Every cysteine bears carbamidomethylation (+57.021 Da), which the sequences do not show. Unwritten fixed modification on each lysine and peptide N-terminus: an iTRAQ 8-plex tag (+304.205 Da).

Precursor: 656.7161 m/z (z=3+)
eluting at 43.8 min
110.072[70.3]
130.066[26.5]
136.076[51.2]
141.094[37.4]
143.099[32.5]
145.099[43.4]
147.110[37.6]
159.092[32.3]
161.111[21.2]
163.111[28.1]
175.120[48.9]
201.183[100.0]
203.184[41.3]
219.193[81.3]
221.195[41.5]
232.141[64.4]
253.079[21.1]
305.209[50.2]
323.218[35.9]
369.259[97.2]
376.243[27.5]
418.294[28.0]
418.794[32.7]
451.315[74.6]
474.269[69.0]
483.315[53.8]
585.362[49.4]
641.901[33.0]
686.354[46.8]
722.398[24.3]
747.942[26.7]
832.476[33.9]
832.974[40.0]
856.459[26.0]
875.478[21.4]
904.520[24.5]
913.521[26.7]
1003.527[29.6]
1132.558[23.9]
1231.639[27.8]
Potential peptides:
- KVEFGLPDLEGR (confidence 99%)
Modifications: only the fixed ones | Molecular formula: C75[13C]14H146N22[15N]2O25 | Monoisotopic mass: 1967.1301 Da | Mass error: -1.9 ppm | Explained intensity: 37% | Taxon: Penaeus vannamei | Precursor neutral mass: 1967.126 Da
Matched peaks:
175.120 y1
232.141 y2
474.269 y4
686.354 y6
856.459 y8
1003.527 y9
1132.558 y10
1231.639 y11
369.259 b1^2
418.794 b2^2
483.315 b3^2
585.362 b5^2
641.901 b6^2
747.942 b8^2

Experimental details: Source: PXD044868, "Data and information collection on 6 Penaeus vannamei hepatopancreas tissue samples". Taxonomy: Penaeus vannamei. Sample conditions: material: hepatopancreas; treatment: white spot syndrome virus infection; time: 12 h post infection. The proteins underwent trypsin digestion. Instrument of acquisition: Q Exactive HF.